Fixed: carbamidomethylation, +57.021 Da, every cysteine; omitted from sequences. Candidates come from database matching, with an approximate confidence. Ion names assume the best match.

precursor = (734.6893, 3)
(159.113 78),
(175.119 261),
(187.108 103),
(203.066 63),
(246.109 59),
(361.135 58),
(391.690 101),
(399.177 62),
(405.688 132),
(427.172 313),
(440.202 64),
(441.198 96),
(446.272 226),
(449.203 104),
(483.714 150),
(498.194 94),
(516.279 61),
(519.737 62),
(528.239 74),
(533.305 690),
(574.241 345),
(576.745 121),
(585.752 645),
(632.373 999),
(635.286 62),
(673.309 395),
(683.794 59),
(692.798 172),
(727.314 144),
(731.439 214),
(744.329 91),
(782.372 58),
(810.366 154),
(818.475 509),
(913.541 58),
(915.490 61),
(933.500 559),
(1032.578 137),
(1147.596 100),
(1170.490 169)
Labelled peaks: 175.119 (y1 +R), 446.272 (y4 +GTL), 533.305 (y5 +S), 632.373 (y6 +V), 731.439 (y7 +V), 818.475 (y8 +S), 933.500 (y9 +D), 1032.578 (y10 +V), 1147.596 (y11 +D), 427.172 (b3 +[Formyl]-NFH), 574.241 (b4 +F), 673.309 (b5 +V), 810.366 (b6 +H), 405.688 (b6^2), 449.203 (b7^2 +S), 528.239 (b9^2 +SA), 1170.490 (b10 +D), 585.752 (b10^2), 635.286 (b11^2 +V), 692.798 (b12^2 +D), 516.279 (y5-NH3), 915.490 (y9-H2O), 440.202 (b7-H2O^2), 483.714 (b8-H2O^2), 576.745 (b10-H2O^2), 683.794 (b12-H2O^2), 727.314 (b13-H2O^2), 399.177 (a3), 782.372 (a6), 159.113 (int SV-CO), 187.108 (int SV), 203.066 (int DS), 246.109 (int SSA), 361.135 (int SSAD)
Assignment: [Formyl]-NFHFVHSSADVDSVVSGTLR
Probability: 0.85
Mods: formylation on the N-terminus; Formula: C96H144N28O32; Precursor mass error: -1.8 ppm; Species: Mus musculus; Order not fixed by the main ion series: N1-H3, S8-A9, G17-L19

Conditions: The origin of the sample is Mus musculus. Digestion: trypsin. Acquisition: HCD on Q Exactive.